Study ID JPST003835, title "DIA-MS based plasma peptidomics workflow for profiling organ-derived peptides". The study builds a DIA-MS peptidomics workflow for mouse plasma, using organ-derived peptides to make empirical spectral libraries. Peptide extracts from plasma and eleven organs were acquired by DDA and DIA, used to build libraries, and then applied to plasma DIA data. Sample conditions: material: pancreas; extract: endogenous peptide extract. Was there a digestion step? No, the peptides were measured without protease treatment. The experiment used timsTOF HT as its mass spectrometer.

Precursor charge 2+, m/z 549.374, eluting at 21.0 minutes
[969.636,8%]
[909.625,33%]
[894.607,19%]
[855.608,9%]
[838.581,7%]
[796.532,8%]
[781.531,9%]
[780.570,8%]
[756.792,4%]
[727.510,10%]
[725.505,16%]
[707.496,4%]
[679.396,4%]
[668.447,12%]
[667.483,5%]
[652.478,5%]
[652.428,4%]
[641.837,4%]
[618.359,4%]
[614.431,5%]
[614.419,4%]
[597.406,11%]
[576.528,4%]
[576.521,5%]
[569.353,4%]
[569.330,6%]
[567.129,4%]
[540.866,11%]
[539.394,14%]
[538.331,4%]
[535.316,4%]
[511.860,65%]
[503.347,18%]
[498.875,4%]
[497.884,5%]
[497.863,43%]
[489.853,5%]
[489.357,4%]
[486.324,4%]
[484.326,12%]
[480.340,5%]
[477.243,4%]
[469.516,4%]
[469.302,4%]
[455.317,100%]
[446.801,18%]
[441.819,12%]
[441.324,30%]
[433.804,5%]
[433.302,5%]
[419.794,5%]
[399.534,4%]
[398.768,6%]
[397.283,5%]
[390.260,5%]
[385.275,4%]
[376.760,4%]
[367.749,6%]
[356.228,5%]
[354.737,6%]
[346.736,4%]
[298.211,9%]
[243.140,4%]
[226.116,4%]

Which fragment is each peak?
* 486.324 = y5
* 614.419 = y6 +K
* 727.510 = y7 +L
* 855.608 = y8 +K
* 969.636 = y9 +N
* 484.326 = b4
* 725.505 = b6 +KL
* 796.532 = b7 +A
* 398.768 = b7(2+)
* 909.625 = b8 +L
* 455.317 = b8(2+)
* 511.860 = b9(2+) +I
* 597.406 = y6-17
* 838.581 = y8-17
* 419.794 = y8-17(2+)
* 226.116 = b2-17
* 707.496 = b6-18
* 354.737 = b6-17(2+)
* 390.260 = b7-17(2+)
* 446.801 = b8-17(2+)
* 503.347 = b9-17(2+)
* 540.866 = prec-17(2+)
* 298.211 = int LAL
* 356.228 = int NKL

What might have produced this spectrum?
KNKLKLALIG
Match probability: 99%

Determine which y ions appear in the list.
y5, y6, y7, y8 and y9.